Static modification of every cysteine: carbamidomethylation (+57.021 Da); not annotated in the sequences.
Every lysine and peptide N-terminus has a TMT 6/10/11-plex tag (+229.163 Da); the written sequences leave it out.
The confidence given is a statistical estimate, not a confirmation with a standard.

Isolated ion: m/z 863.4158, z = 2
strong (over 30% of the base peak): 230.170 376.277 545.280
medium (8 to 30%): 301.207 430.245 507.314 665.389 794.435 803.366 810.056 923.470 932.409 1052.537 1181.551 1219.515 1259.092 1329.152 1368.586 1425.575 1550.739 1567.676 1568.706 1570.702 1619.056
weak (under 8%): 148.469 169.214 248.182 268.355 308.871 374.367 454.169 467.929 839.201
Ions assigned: {"whole tag": 230.170, "b(1)": 301.207, "y(1)": 376.277, "b(2)": 430.245, "y(2)": 507.314, "b(3)": 545.280, "y(4)": 665.389, "y(5)": 794.435, "b(5)": 803.366, "y(6)": 923.470, "b(6)": 932.409, "y(8)": 1181.551, "b(9)": 1219.515}
Top hit: AEDEEEEGTMK (confidence 99%)
Elemental formula: C65[13C]8H118N14[15N]2O29S
Precursor error: -0.6 ppm
Matched intensity: 66%
Bonds covered: 8 of 10
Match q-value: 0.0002
Protein: Serine/threonine-protein kinase 4 (STK4, Q13043)
Position in protein: 372-382
Organism: Homo sapiens
Order not fixed by the main ion series: G8-T9

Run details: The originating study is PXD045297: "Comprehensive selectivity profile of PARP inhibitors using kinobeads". The specimen is from Homo sapiens. Sample details: material: lysate mix of HEK293, K-562, HepG2 cells and placenta; method: kinobeads pull-down, TMT labelled. Enzyme: trypsin.